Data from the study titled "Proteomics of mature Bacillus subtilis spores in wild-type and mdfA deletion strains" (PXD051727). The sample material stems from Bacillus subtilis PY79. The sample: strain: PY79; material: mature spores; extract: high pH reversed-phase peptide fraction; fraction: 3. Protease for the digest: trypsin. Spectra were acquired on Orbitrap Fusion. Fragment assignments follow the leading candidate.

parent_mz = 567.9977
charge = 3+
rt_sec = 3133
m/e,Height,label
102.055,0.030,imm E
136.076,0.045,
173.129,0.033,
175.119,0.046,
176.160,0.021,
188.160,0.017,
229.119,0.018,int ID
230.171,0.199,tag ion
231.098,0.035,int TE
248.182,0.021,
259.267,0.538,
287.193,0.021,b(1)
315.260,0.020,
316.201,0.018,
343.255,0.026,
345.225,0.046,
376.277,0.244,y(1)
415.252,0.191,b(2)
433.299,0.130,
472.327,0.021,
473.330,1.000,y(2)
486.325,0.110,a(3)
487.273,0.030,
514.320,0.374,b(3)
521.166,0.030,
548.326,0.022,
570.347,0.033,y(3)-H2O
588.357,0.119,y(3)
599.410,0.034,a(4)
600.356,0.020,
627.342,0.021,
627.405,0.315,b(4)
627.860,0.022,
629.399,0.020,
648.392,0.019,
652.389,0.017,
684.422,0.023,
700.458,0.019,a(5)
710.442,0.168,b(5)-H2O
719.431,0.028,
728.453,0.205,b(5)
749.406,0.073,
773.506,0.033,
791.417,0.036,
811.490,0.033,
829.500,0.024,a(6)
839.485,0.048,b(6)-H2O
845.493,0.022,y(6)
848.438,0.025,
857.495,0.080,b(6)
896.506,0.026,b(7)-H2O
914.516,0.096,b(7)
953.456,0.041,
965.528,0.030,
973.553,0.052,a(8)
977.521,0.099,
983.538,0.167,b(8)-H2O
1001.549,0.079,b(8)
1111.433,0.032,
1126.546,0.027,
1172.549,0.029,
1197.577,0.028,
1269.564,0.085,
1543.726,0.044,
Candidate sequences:
1. [+229.1629]-GQVLTEGSIDPK[+229.1629] [confident]
PTMs: a TMT 6/10/11-plex tag on the N-terminus and a TMT 6/10/11-plex tag on K12
Calculated monoisotopic mass: 1700.9714 Da
Precursor mass error: -0.1 ppm
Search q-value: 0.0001
Protein: DNA-directed RNA polymerase subunit beta' (rpoC, P37871)
Protein positions: 1021-1032
Species: Bacillus subtilis
Measured neutral mass: 1700.971 Da